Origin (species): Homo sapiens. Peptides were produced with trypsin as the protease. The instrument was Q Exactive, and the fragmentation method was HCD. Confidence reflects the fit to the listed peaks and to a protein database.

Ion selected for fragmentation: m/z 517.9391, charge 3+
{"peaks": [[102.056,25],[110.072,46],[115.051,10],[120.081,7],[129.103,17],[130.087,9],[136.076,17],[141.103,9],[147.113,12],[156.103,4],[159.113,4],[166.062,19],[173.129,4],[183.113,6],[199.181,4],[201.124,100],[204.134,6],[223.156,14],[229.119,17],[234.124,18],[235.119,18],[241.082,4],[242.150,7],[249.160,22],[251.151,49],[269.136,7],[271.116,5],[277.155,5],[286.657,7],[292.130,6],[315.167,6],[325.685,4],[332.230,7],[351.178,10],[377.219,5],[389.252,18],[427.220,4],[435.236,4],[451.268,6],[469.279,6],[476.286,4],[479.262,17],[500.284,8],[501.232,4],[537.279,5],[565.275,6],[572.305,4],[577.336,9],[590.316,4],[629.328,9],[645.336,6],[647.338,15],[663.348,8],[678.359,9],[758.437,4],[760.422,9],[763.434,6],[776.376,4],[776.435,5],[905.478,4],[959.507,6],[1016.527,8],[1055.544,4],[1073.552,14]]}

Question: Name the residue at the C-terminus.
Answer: It is lysine (K).

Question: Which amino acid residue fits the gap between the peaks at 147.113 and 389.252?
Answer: Gap 242.139: lysine (K) with a diglycine remnant of ubiquitin, residue mass 242.138.

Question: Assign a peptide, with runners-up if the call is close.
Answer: DLLHPSLEEEK[GG]K - firm

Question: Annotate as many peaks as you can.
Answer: 147.113: y1; 389.252: y2; 647.338: y4; 776.376: y5; 1073.552: y8; 537.279: y8²⁺; 229.119: b2; 479.262: b4; 663.348: b6; 776.435: b7; 905.478: b8; 129.103: y1-H2O; 130.087: y1-NH3; 500.284: y3-H2O; 629.328: y4-H2O; 315.167: y4-H2O²⁺; 1055.544: y8-H2O; 645.336: b6-H2O; 201.124: a2; 451.268: a4; 223.156: int. LH-CO; 235.119: int. HP; 251.151: int. LH; 427.220: int. PSLE; 435.236: int. LHPS; 501.232: int. EEK[GG]; 102.056: immonium E; 110.072: immonium H

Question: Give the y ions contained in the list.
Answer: y1, y2, y4, y5 and y8.

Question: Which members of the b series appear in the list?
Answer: b2, b4, b6, b7 and b8.